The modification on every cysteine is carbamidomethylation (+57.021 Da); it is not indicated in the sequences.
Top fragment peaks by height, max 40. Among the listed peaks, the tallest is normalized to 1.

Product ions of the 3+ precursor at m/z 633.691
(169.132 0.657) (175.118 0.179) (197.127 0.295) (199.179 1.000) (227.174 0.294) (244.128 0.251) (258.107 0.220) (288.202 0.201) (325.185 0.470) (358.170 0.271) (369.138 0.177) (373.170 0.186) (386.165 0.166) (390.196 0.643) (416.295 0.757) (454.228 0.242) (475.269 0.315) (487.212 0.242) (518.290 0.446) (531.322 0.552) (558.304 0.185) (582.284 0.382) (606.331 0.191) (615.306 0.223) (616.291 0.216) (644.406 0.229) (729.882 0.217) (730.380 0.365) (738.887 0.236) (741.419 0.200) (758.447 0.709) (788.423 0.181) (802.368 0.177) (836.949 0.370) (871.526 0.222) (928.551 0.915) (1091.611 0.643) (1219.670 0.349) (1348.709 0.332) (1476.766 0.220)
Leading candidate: IIPVQEQYGLNIDLRK [confident]
Mods: none
Theoretical neutral mass: 1898.0625 Da
Matched intensity: 74%
Organism: Flavobacterium johnsoniae
Stretches of unproven order: L14-K16
Peaks accounted for: 199.179 a2 | 928.551 y8 | 416.295 y3 | 758.447 y6 | 169.132 int PV-CO | 1091.611 y9 | 531.322 y4 | 325.185 int PVQ | 582.284 int PVQEQ | 836.949 y14(2+) | 730.380 y12-NH3(2+) | 1219.670 y10 | 1348.709 y11 | 197.127 int PV | 227.174 b2 | 454.228 int PVQE | 738.887 y12(2+) | 644.406 y5 | 871.526 y7 | 1476.766 y12 | 258.107 int QE | 729.882 y12-H2O(2+) | 741.419 y6-NH3 | 558.304 y14(3+) | 788.423 y13(2+) | 386.165 int QEQ

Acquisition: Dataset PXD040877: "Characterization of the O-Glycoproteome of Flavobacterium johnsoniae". Taxon: Flavobacterium johnsoniae UW101. Sample conditions: strain: UW101; material: soluble fraction; extract: SDS-PAGE gel bands, trypsin digest. Enzymatic digestion was performed using trypsin. Note that the instrument was Orbitrap Fusion Lumos.